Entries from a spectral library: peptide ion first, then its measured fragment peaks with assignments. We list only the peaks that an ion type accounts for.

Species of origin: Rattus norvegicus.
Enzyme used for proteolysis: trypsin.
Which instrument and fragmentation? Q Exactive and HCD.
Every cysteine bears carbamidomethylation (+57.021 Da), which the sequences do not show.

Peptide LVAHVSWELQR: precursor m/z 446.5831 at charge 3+
158.093 121 y1-NH3
159.092 423 W immonium
175.119 628 y1
185.165 886 a2
213.160 284 b2
286.151 172 y2-NH3
303.177 306 y2
308.171 765 internal-VAH
416.261 779 y3
421.256 170 b4
520.323 152 b5
527.292 110 y4-H2O
527.773 115 y8 2+
528.277 132 y4-NH3
545.305 556 y4
607.353 189 b6
731.381 263 y5
818.413 999 y6
917.482 756 y7
Confidence: very strong

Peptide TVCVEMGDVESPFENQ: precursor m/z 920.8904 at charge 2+
147.076 414 y1
173.129 255 a2
185.092 103 internal-SP
201.123 235 b2
217.133 256 internal-PF-CO
229.117 175 internal-VE
232.112 235 internal-VC-CO
243.108 74 y2-H2O
244.093 457 y2-NH3
245.128 230 internal-PF
260.107 285 internal-VC
261.120 580 y2
332.160 101 internal-SPF
361.154 577 b3
372.150 75 y3-H2O
374.172 443 internal-PFE
389.147 479 internal-CVE
390.159 167 y3
460.223 181 b4
461.204 188 internal-ESPF
488.214 316 internal-VCVE
571.253 163 b5-H2O
589.266 258 b5
616.267 77 y5-H2O
617.256 340 y5-NH3
634.282 999 y5
702.291 111 b6-H2O
704.290 140 y6-NH3
721.313 416 y6
874.339 103 b8-H2O
991.418 122 b9
Confidence: very strong